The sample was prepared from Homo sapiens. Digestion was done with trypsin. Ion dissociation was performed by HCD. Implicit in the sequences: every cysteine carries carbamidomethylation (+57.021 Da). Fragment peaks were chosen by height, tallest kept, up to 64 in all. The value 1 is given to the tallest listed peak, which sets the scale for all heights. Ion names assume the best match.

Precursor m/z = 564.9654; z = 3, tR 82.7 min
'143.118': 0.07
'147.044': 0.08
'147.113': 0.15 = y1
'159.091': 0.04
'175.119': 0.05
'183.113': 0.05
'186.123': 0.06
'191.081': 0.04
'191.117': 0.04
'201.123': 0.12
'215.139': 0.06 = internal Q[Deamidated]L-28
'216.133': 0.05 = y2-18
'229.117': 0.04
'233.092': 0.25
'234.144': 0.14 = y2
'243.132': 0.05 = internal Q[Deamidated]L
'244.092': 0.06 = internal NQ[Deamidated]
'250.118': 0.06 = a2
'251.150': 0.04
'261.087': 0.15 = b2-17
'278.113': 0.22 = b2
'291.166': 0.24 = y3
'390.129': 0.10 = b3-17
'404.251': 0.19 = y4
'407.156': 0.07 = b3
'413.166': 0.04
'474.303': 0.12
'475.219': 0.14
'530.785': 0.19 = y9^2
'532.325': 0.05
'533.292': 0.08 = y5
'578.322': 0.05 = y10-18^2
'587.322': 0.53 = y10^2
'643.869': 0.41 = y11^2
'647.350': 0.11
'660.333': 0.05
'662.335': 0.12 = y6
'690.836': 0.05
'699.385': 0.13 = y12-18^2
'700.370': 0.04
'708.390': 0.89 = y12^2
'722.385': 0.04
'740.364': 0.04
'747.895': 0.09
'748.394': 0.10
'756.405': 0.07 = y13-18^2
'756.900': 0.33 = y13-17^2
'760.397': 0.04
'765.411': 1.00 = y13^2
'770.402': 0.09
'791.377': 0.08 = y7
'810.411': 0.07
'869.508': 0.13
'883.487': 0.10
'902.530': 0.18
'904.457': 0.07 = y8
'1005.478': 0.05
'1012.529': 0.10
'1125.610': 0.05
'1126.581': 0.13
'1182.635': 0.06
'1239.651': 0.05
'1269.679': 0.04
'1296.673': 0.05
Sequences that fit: {"YNQ[Deamidated]LLRIEEELGSK": "confident, 99%"}
Precursor mass error: +0.8 ppm
Share of listed intensity explained: 65%
Protein's organism: Homo sapiens
Measured neutral mass: 1691.874 Da
Order not fixed by the main ion series: none